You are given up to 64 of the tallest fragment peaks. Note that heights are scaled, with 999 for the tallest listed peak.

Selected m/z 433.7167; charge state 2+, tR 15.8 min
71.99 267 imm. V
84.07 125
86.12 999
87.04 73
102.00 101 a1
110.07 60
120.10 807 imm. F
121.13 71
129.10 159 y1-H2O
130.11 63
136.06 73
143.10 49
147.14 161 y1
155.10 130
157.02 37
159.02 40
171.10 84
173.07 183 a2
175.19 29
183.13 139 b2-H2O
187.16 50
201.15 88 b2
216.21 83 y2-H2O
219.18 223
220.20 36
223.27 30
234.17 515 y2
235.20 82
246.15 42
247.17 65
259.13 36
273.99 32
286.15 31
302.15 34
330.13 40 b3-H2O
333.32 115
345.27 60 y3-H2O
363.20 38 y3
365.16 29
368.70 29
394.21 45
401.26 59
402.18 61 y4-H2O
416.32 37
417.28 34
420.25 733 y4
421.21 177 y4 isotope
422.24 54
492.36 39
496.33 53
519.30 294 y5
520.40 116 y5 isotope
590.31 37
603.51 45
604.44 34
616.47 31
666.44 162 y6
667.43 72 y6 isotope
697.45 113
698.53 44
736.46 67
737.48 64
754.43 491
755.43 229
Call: EAFVGESK, high, 99%
Modifications: none
Precursor mass error: +0.8 ppm
Explained intensity: 51%
Bonds covered: 6 of 7
Organism: Toxoplasma gondii
Measured neutral mass: 865.419 Da
Stretches of unproven order: E1-A2

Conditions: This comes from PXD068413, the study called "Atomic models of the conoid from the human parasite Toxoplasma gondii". Taxon: Toxoplasma gondii. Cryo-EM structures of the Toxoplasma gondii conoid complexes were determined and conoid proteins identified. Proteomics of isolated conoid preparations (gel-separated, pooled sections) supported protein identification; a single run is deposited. The proteins had been digested by trypsin. The peptides were measured on Orbitrap Eclipse. Fragments were measured at unit resolution, so match them within 0.5 m/z.